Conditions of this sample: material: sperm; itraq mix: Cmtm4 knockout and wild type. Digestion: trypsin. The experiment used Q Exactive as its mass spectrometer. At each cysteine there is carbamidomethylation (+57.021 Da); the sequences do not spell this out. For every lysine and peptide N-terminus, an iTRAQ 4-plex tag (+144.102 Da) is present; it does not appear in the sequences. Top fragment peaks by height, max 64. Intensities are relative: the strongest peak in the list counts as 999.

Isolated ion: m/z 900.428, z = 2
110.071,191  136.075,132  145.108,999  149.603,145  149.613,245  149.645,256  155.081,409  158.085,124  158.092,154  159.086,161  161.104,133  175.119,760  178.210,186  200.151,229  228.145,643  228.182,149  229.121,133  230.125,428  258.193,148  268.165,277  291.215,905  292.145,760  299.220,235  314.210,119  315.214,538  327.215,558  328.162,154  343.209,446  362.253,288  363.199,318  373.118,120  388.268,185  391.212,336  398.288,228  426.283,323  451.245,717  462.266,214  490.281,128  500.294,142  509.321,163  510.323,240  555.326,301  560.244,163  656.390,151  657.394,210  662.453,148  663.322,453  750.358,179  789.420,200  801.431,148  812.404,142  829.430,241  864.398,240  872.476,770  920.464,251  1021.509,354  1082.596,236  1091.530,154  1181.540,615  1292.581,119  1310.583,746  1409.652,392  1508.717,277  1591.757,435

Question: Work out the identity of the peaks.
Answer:
175.119: y1
363.199: y3
462.266: y4
789.420: y7
920.464: y8
1021.509: y9
1181.540: y10
1310.583: y11
1409.652: y12
1508.717: y13
292.145: b1
391.212: b2
490.281: b3
158.092: y1-NH3
1292.581: y11-H2O
327.215: b2-CH4SO
426.283: b3-CH4SO
555.326: b4-CH4SO
328.162: internal NNV
145.108: tag ion

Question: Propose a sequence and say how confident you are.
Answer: M(+15.99)VVECTMNNVVSTR
Confidence: 99%
Next best: none

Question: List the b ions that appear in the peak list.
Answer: b1, b2 and b3.

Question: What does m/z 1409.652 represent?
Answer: Peak at m/z 1409.652, assigned y12: the last 12 residues (VECTMNNVVSTR), charge 1+.